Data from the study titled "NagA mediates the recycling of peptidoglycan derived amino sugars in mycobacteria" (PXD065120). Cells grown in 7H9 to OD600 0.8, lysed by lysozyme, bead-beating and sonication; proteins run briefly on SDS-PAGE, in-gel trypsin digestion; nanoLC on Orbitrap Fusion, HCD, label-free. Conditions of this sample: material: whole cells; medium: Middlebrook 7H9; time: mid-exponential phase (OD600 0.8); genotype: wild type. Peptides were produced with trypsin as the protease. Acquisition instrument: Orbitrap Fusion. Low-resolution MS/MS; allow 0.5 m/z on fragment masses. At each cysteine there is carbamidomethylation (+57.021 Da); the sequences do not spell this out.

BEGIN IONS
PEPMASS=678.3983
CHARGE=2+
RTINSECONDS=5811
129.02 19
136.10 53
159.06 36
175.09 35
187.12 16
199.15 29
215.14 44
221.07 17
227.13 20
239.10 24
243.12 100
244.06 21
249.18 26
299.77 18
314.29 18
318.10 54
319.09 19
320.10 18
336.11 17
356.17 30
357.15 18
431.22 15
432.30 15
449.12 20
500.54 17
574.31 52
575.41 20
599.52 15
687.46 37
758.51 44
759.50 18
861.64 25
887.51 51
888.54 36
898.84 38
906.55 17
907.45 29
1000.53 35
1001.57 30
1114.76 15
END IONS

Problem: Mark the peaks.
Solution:
  175.09 y1+ +R
  574.31 y6+
  687.46 y7+ +I
  758.51 y8+ +A
  887.51 y9+ +E
  1000.53 y10+ +L
  243.12 b2+ +LE
  356.17 b3+ +I
  906.55 b9-H2O+
  215.14 a2+
  575.41 y6+ isotope
  759.50 y8+ isotope
  888.54 y9+ isotope

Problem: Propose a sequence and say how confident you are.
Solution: LEILEAIAATGVR
Probability correct: 0.99

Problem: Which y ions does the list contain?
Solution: y1, y6, y7, y8, y9 and y10.